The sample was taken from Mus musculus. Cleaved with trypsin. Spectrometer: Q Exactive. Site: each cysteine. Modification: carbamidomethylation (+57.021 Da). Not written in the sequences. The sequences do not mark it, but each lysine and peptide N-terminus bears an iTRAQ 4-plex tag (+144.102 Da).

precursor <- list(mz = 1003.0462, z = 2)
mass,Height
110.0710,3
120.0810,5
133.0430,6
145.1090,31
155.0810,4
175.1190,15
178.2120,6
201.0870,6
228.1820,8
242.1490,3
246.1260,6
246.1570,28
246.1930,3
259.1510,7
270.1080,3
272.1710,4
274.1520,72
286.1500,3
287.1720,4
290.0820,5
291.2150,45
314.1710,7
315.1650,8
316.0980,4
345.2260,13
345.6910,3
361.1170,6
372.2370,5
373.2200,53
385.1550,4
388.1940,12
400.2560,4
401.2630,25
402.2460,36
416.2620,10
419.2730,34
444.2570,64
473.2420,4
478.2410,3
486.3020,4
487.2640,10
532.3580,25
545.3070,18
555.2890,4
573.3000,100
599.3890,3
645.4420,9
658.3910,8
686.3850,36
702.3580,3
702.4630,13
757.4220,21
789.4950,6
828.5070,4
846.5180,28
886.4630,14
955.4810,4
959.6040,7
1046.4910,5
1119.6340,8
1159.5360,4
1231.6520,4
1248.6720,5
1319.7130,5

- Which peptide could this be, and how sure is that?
  EVAELAECIGSGLIQK
Est. probability: 0.99

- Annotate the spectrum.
  y1 291.22
y2 419.27
y3 532.36
y4 645.44
y5 702.46
y6 789.50
y7 846.52
y8 959.60
y9 1119.63
y10 1248.67
y11 1319.71
b1 274.15
b2 373.22
b3 444.26
b4 573.30
b5 686.39
b6 757.42
b7 886.46
b8 1046.49
y2-H2O 401.26
y2-NH3 402.25
y7-H2O 828.51
y10-NH3 1231.65
b4-H2O 555.29
a1 246.16
a2 345.23
a3 416.26
a4 545.31
a5 658.39
internal AE 201.09
internal IQ 242.15
internal EC 290.08
internal AEL 314.17
internal IGSG 315.17
internal AEC 361.12
Imm-C(cam) 133.04
intact tag 145.11